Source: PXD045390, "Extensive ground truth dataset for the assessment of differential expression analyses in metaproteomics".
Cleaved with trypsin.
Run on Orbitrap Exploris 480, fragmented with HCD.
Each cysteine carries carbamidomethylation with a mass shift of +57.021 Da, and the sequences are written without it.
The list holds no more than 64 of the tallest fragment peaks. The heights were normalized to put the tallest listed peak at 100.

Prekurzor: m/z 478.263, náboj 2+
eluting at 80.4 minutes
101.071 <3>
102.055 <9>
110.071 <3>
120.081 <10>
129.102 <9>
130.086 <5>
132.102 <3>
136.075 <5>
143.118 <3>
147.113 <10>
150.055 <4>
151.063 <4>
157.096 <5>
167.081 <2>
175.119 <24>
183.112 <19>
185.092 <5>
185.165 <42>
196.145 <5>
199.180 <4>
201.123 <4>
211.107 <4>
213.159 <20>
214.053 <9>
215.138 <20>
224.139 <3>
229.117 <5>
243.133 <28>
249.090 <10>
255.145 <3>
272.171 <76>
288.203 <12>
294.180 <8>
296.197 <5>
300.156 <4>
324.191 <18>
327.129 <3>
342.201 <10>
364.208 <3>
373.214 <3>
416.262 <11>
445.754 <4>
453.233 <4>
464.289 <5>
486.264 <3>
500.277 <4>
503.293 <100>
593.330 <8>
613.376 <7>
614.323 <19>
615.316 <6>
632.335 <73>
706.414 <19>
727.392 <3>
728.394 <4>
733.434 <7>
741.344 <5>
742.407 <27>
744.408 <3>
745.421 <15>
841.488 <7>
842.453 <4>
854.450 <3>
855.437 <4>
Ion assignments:
175.12: y1+ +R
288.20: y2+ +I
416.26: y3+ +Q
503.29: y4+ +S
632.34: y5+ +E
745.42: y6+ +L
373.21: y6++
211.11: b2+ +[Gln->pyro-Glu]-QV
324.19: b3+ +L
453.23: b4+ +E
486.26: y4-NH3+
614.32: y5-H2O+
728.39: y6-NH3+
364.21: y6-H2O++
183.11: a2+
296.20: a3+
185.17: int. VL-CO
213.16: int. VL
215.14: int. LE-CO
243.13: int. LE
342.20: int. VLE
101.07: Q immonium
102.06: E immonium
Proposed peptide: [Gln->pyro-Glu]-QVLESQIR
Posterior probability: 99%
Modified residues: cyclisation to pyroglutamate on the N-terminus | Elemental formula: C41H70N12O14 | Theoretical neutral mass: 954.5134 Da | Backbone bonds with an ion: 6 of 7 | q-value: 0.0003 | Precursor neutral mass: 954.511 Da